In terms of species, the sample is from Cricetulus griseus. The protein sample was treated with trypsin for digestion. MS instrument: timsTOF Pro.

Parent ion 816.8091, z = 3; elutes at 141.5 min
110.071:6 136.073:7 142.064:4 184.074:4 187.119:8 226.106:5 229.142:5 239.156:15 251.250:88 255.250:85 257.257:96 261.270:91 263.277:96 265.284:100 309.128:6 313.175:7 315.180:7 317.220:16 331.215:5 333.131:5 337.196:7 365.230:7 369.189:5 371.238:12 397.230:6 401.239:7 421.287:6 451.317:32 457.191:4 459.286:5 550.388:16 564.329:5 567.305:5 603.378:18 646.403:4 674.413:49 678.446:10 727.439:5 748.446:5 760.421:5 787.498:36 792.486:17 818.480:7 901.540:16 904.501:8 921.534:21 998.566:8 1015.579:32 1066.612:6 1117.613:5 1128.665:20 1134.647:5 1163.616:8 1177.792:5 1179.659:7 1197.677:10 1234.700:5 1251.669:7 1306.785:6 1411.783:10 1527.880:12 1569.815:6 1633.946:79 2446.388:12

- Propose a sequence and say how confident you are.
  (+304.21)-ALNALNNLSVNVENQVK(+304.21) [confident]

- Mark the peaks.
  674.413 b4; 787.498 b5; 451.317 y1; 1015.579 b7; 921.534 y5; 1128.665 b8; 603.378 b3; 792.486 y4; 550.388 y2; 901.540 b6; 1527.880 b12; 678.446 y3; 1197.677 b9-H2O; 1411.783 b11-NH3; 904.501 y5-NH3; 998.566 b7-NH3; 1117.613 y7-NH3; 331.215 y3-NH3++; 1134.647 y7